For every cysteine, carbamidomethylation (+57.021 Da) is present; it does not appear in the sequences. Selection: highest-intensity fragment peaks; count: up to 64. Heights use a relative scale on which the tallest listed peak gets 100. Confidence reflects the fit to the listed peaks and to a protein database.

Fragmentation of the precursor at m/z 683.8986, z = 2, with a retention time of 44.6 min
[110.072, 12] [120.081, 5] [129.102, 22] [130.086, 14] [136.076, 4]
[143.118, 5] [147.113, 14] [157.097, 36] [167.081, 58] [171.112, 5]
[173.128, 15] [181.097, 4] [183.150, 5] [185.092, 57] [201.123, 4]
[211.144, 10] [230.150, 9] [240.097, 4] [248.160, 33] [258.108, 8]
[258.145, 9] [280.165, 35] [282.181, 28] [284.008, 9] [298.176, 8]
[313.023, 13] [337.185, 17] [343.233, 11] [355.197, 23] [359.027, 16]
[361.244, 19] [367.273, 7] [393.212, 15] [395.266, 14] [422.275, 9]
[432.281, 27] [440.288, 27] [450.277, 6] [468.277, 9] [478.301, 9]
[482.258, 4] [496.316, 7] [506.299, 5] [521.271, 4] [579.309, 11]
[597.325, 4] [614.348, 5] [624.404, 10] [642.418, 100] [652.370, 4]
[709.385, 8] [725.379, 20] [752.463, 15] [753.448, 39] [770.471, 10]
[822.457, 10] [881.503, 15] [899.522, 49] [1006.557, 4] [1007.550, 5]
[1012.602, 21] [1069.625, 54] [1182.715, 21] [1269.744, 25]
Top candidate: PSLGLEQPLALTK - high, 99%
PTMs: none; Calculated mass: 1365.7868 Da; Bonds covered: 11 of 12; Protein's organism: Homo sapiens; Observed mass: 1365.783 Da; Order not fixed by the main ion series: P8-L9
Peak annotations: y1-H2O = 129.102 | y1-NH3 = 130.086 | int LG-CO = 143.118 | y1 = 147.113 | a2 = 157.097 | b2-H2O = 167.081 | int LG = 171.112 | int SL-CO = 173.128 | int PL-CO = 183.150 | b2 = 185.092 | int SL = 201.123 | int PL = 211.144 | y2-H2O = 230.150 | int EQ-H2O = 240.097 | y2 = 248.160 | int EQ = 258.108 | int SLG = 258.145 | b3-H2O = 280.165 | int PLA = 282.181 | b3 = 298.176 | b4-H2O = 337.185 | y3-H2O = 343.233 | b4 = 355.197 | y3 = 361.244 | int PLAL = 395.266 | y4 = 432.281 | a5 = 440.288 | b5 = 468.277 | int PLALT = 496.316 | b6-H2O = 579.309 | b6 = 597.325 | y6-H2O = 624.404 | y6 = 642.418 | b7 = 725.379 | y7-H2O = 752.463 | y7-NH3 = 753.448 | y7 = 770.471 | y8-H2O = 881.503 | y8 = 899.522 | b10 = 1006.557 | y9 = 1012.602 | y10 = 1069.625 | y11 = 1182.715 | y12 = 1269.744

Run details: Organism of origin: Homo sapiens. Fragmentation mode: HCD.